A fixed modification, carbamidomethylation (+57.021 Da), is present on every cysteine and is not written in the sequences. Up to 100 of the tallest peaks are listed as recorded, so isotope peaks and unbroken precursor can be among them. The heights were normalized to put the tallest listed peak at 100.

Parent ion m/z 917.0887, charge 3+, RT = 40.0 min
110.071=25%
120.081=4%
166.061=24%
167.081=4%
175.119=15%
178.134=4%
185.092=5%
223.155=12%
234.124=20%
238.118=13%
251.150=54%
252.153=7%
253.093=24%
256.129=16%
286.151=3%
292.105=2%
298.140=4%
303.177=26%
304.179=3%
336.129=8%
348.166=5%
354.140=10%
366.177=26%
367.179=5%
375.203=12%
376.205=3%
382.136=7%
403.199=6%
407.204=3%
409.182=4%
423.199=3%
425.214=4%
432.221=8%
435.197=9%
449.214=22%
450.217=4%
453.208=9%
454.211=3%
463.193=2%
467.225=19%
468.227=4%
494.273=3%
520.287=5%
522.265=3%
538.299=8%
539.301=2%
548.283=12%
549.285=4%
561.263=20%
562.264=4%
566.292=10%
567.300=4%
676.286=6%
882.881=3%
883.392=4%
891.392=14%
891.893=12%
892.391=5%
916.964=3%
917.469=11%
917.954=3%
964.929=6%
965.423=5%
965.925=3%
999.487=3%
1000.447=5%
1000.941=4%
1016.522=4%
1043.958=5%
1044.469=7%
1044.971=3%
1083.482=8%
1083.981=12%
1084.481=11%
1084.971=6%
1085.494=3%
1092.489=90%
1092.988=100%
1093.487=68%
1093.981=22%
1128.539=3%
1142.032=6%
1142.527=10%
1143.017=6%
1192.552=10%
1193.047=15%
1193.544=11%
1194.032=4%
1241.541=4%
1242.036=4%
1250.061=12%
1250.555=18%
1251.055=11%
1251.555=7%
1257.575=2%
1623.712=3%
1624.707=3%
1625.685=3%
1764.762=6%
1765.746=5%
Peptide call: IHDTVPSAFPSCYEEALRDEEQR (99%)
Chemical formula: C117H177N33O42S
Calculated mass: 2748.2450 Da
Share of listed intensity explained: 84%
Bonds covered: 14 of 22
Measured neutral mass: 2748.244 Da
Assigned peaks: immonium H = 110.07, immonium F = 120.08, internal-PS-H2O = 167.08, y1 = 175.12, internal-PS = 185.09, a2 = 223.16, internal-PSA-H2O = 238.12, b2 = 251.15, b2 isotope = 252.15, internal-HD = 253.09, internal-PSA = 256.13, y2-NH3 = 286.15, y2 = 303.18, y2 isotope = 304.18, internal-HDT-H2O = 336.13, b3-H2O = 348.17, internal-HDT = 354.14, b3 = 366.18, b3 isotope = 367.18, internal-PSAF = 403.20, y3 = 432.22, b4-H2O = 449.21, b4-H2O isotope = 450.22, internal-HDTV = 453.21, internal-HDTV isotope = 454.21, b4 = 467.23, b4 isotope = 468.23, a5 = 538.30, a5 isotope = 539.30, b5-H2O = 548.28, b5-H2O isotope = 549.29, y4 = 561.26, y4 isotope = 562.26, b5 = 566.29, b5 isotope = 567.30, y5 = 676.29, y14-NH3++ = 882.88, y14++ = 891.39, y14++ isotope = 891.89, y14++ 2nd isotope = 892.39, y15++ = 964.93, y15++ isotope = 965.42, y15++ 2nd isotope = 965.93, y8-NH3 = 999.49, y16++ = 1000.45, y16++ isotope = 1000.94, y8 = 1016.52, y17++ = 1043.96, y18-H2O++ = 1083.48, y18-NH3++ = 1083.98, y18-NH3++ isotope = 1084.48, y18++ = 1092.49, y18++ isotope = 1092.99, y18++ 2nd isotope = 1093.49, y18++ 3rd isotope = 1093.98, y9-NH3 = 1128.54, y19++ = 1142.03, y19++ isotope = 1142.53, y20++ = 1192.55, y20++ isotope = 1193.05, y20++ 2nd isotope = 1193.54, y21-NH3++ = 1241.54, y21-NH3++ isotope = 1242.04, y21++ = 1250.06, y21++ isotope = 1250.56, y21++ 2nd isotope = 1251.06, y21++ 3rd isotope = 1251.56, y10-NH3 = 1257.58, y14-NH3 = 1764.76

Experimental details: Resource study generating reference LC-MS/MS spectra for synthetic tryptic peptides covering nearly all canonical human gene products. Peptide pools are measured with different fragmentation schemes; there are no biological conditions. Sample details: run type: standard. The fragmentation method was HCD. These are synthetic peptides, not a digest.